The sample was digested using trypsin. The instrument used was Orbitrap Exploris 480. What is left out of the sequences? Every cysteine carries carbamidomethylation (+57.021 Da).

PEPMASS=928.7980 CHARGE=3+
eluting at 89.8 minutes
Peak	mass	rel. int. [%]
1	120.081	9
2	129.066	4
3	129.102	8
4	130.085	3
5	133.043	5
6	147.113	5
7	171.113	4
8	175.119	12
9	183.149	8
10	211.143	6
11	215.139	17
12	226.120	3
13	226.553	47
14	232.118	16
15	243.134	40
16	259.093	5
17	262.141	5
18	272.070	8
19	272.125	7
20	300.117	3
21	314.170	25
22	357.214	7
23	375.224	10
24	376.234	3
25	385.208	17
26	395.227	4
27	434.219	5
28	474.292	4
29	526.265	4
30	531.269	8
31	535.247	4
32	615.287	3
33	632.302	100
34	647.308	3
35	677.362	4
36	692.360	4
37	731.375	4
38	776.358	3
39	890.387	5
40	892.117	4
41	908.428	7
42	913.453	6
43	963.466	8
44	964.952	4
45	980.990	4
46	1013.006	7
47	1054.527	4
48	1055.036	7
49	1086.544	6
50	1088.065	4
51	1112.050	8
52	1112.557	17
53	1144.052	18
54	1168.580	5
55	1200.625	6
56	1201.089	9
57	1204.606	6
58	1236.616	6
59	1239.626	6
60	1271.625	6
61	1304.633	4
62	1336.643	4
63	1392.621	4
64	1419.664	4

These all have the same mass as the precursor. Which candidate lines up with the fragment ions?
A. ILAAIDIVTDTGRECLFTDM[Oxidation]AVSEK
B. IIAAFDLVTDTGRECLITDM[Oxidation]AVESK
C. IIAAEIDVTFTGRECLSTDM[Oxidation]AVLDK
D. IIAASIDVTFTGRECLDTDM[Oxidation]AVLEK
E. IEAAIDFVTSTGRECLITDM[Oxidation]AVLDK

The peptide is IEAAIDFVTSTGRECLITDM[Oxidation]AVLDK (E).

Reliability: firm, 99%
Fragment annotation:
| m/z | ion |
|---|---|
| 120.081 | imm. F |
| 129.102 | y1-H2O |
| 130.085 | y1-NH3 |
| 133.043 | imm. C(cam) |
| 147.113 | y1 |
| 215.139 | a2 |
| 243.134 | b2 |
| 262.141 | y2 |
| 272.125 | int. EAA |
| 314.170 | b3 |
| 357.214 | y3-H2O |
| 375.224 | y3 |
| 385.208 | b4 |
| 474.292 | y4 |
| 692.360 | y6 |
| 908.428 | y8 |
| 963.466 | y17++ |
| 980.990 | b18-NH3++ |
| 1013.006 | y18++ |
| 1086.544 | y19++ |
| 1112.050 | y20-CH4SO++ |
| 1112.557 | y20-CH4SO++ 13C |
| 1144.052 | y20++ |
| 1239.626 | y23-CH4SO++ |
| 1271.625 | y23++ |